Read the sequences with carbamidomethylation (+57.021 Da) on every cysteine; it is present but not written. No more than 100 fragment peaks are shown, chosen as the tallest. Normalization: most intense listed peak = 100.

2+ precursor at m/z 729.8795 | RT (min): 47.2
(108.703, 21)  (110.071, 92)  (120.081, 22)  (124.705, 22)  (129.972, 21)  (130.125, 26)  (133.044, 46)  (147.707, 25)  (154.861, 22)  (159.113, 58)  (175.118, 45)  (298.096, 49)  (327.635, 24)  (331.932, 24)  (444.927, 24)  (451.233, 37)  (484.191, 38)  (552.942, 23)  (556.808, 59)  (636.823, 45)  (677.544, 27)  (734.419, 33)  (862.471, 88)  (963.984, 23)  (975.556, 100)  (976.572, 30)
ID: SVCHLQK(+56.03)VFER (0.90)
Chemical formula: C64H103N19O18S
Calculated monoisotopic mass: 1457.7449 Da
Share of listed intensity explained: 70%
Protein's organism: Mus musculus
Measured neutral mass: 1457.744 Da
Stretches of unproven order: S1-V2, K7-V8, F9-E10
Identified fragments: 975.56: y_7 | 110.07: imm. H | 862.47: y_6 | 556.81: y_8²⁺ | 159.11: a_2 | 298.10: int. CH | 133.04: imm. C(cam) | 175.12: y_1 | 636.82: y_9²⁺ | 484.19: b_4 | 451.23: y_3 | 734.42: y_5 | 120.08: imm. F

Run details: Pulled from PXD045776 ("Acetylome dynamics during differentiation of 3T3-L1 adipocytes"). The specimen is from Mus musculus. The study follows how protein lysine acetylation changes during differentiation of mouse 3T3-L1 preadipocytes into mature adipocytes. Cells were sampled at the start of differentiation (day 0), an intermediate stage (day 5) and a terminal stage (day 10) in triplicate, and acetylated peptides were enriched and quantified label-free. Sample details: strain: 3T3-L1; material: differentiating adipocyte cells; extract: acetyl-lysine peptide immunoaffinity enrichment. Proteolysis: trypsin. Instrument of acquisition: Q Exactive HF.